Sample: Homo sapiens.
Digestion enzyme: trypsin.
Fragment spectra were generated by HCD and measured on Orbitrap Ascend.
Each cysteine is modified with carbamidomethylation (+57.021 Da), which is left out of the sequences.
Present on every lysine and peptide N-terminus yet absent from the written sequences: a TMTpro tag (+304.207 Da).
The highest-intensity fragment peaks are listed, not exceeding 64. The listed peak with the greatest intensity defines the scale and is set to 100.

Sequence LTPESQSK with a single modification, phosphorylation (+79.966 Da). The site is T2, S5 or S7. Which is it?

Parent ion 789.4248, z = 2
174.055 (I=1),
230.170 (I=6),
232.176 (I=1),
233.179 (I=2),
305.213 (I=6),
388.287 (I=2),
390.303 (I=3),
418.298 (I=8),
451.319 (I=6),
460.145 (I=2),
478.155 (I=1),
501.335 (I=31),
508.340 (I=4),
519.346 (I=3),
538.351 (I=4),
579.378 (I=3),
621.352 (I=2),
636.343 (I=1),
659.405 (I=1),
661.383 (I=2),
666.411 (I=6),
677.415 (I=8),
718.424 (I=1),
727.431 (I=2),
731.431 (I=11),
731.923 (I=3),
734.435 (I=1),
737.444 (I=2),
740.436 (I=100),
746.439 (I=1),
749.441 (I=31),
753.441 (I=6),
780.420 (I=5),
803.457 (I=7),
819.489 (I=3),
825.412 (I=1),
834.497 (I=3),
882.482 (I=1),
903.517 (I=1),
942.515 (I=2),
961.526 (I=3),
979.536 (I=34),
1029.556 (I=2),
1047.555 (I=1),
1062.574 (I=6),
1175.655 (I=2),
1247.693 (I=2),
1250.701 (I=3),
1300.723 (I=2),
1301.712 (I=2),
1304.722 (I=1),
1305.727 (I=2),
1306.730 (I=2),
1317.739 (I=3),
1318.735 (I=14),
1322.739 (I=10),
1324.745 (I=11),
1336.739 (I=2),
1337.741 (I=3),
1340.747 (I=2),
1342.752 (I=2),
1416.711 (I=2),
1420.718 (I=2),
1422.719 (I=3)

The peptide is LT(+79.97)PESQSK; the site is T2. The observation of y4 at 753.441, b4 at 825.412 and y6 at 979.536 is consistent with T2 and inconsistent with S5. On the basis of y3 at 666.411, y4 at 753.441 and y6 at 979.536, the site that fits is T2, not S7.

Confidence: confident
Peak assignments: 305.213 = whole tag, 390.303 = a1, 418.298 = b1, 451.319 = y1, 501.335 = b2-98, 538.351 = y2, 666.411 = y3, 727.431 = b4-98, 740.436 = precursor-98^2, 753.441 = y4, 780.420 = precursor-18^2, 825.412 = b4, 882.482 = y5, 942.515 = b6-98, 961.526 = y6-18, 979.536 = y6, 1029.556 = b7-98, 1062.574 = y7-98